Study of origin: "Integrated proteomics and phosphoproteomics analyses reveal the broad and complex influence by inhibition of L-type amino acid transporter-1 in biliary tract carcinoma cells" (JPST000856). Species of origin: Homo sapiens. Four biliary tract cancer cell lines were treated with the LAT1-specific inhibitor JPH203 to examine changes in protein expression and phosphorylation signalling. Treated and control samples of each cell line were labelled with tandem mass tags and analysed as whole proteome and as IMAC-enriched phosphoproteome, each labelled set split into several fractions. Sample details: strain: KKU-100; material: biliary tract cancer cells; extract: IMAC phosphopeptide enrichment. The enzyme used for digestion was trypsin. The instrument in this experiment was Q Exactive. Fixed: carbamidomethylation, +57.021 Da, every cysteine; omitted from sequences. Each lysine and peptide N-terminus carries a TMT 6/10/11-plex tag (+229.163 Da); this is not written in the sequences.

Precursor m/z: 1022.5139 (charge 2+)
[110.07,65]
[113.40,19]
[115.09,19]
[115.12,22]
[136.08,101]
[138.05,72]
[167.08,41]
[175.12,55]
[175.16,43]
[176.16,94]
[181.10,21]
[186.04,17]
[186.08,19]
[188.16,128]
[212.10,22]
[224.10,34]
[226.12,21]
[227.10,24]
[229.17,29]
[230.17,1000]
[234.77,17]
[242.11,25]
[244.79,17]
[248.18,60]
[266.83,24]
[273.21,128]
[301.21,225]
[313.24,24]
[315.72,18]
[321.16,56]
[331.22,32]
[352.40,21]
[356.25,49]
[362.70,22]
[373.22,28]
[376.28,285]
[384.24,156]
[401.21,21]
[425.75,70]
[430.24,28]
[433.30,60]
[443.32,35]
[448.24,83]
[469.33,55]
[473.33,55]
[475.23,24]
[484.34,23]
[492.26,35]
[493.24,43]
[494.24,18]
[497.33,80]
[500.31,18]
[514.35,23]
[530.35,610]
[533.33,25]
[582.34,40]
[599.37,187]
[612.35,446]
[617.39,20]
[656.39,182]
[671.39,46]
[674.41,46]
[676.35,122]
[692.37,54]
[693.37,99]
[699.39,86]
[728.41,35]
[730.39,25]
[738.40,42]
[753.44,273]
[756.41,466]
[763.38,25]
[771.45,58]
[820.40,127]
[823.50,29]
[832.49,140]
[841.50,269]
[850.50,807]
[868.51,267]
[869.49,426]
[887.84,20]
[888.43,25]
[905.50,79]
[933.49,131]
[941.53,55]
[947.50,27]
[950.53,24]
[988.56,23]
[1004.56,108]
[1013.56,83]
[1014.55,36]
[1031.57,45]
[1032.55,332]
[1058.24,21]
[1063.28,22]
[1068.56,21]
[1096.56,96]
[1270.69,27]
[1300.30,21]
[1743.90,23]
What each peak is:
136.08	Y immonium
230.17	whole tag
273.21	a1
301.21	b1
376.28	y1
384.24	b2-CH4SO
425.75	y7-H3PO4++
433.30	y2
448.24	b2
497.33	b3-CH4SO
530.35	y3
533.33	a3
599.37	y4-H3PO4
612.35	b4-CH4SO
656.39	y5-H3PO4
676.35	b4
693.37	y12-H3PO4++
699.39	b5-CH4SO
753.44	y6-H3PO4
756.41	b6-CH4SO
763.38	b5
820.40	b6
850.50	y7-H3PO4
869.49	b7-CH4SO
905.50	a7
933.49	b7
1013.56	y8-H3PO4
1032.55	b8-CH4SO
1068.56	a8
1096.56	b8
1270.69	y11-H3PO4
Plausible peptides:
1) AM[Oxidation]LDSGIYPPGS[Phospho]PGK (firm, 99%)
Modified residues: oxidation on M2 and phosphorylation on S12
Theoretical neutral mass: 2043.0154 Da
Error: -1.0 ppm
Backbone bonds with an ion: 10 of 14
Protein match: SNARE-associated protein Snapin (SNAPIN, O95295)
Species: Homo sapiens
Neutral mass: 2043.013 Da